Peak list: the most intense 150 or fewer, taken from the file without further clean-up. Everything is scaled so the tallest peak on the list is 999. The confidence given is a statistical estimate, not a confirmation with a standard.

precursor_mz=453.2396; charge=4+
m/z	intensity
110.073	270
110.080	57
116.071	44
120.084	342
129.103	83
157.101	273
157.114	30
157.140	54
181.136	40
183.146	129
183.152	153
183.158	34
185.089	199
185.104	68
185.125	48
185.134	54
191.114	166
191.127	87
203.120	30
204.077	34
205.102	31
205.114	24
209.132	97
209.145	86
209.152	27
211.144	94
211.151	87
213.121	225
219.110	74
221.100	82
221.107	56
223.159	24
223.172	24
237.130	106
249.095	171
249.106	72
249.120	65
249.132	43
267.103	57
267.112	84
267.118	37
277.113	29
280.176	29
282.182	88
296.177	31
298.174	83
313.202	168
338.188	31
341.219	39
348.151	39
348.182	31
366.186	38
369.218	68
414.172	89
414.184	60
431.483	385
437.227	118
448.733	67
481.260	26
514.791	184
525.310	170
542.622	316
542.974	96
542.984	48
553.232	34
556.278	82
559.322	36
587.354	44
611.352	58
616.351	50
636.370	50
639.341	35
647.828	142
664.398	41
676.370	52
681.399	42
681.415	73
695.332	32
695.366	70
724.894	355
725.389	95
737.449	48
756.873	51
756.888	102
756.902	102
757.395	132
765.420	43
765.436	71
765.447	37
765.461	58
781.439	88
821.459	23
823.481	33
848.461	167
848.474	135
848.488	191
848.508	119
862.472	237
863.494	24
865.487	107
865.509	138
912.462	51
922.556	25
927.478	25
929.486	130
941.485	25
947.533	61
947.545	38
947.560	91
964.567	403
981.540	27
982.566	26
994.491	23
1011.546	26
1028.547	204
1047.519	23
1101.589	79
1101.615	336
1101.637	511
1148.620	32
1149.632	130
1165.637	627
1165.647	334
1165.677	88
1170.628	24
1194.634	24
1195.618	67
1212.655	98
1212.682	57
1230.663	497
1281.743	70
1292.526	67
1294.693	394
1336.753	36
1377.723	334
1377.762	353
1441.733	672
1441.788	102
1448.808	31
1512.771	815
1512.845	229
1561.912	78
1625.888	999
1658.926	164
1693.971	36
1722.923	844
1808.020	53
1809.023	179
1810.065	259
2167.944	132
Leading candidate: SPLAFEHVM(ox)TRGVRPP
Probability: 99%
Modified residues: oxidation on M9 | Formula: C80H128N24O22S | Matched intensity: 60% | Cleavages seen: 13 of 15 | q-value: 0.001 | Protein match: Sortilin-related receptor (SORL1, Q92673) | Residues: 1829-1844 | Neutral mass: 1808.929 Da
What each peak is: 116.071 (y1) | 213.121 (y2) | 525.310 (y5) | 681.415 (y6) | 341.219 (y6++) | 929.486 (y8) | 1028.547 (y9) | 514.791 (y9++) | 1165.637 (y10) | 1294.693 (y11) | 647.828 (y11++) | 1512.771 (y13) | 756.888 (y13++) | 1625.888 (y14) | 542.622 (y14+++) | 1722.923 (y15) | 431.483 (y15++++) | 185.089 (b2) | 298.174 (b3) | 369.218 (b4) | 1441.733 (b13) | 481.260 (b13+++) | 664.398 (y6-NH3) | 765.436 (y7-NH3) | 865.487 (y8-CH4SO) | 912.462 (y8-NH3) | 964.567 (y9-CH4SO) | 1011.546 (y9-NH3) | 1101.615 (y10-CH4SO) | 1148.620 (y10-NH3) | 1230.663 (y11-CH4SO) | 639.341 (y11-NH3++) | 1377.723 (y12-CH4SO) | 724.894 (y13-CH4SO++) | 1658.926 (y15-CH4SO) | 280.176 (b3-H2O) | 556.278 (b10-H2O++) | 157.101 (a2) | 448.733 (precursor-H2O++++) | 183.146 (int. PL-CO) | 185.125 (int. LA) | 191.114 (int. AF-CO) | 211.144 (int. PL) | 219.110 (int. AF) | 237.130 (int. HV) | 249.095 (int. EH-H2O) | 249.120 (int. FE-CO) | 267.112 (int. EH) | 277.113 (int. FE) | 282.182 (int. PLA) | 313.202 (int. RGV) | 348.151 (int. AFE) | 414.172 (int. FEH) | 110.073 (Imm-H) | 725.389 (y13-CH4SO++ M+1) | 757.395 (y13++ M+1)

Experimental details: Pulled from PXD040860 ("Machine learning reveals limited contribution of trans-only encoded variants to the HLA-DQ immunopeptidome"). Taxon: Homo sapiens. Sample details: run type: fraction series; strain: IHW09100; material: HLA-homozygous B lymphoblastoid cells; medium: RPMI with 15% fetal bovine serum and sodium pyruvate; extract: HLA-DQ-bound peptides (SPVL3 antibody affinity eluate); fraction: RP-HPLC fraction 22. A protease was not used on the sample before the peptides were measured. The experiment used TripleTOF 5600 as its mass spectrometer.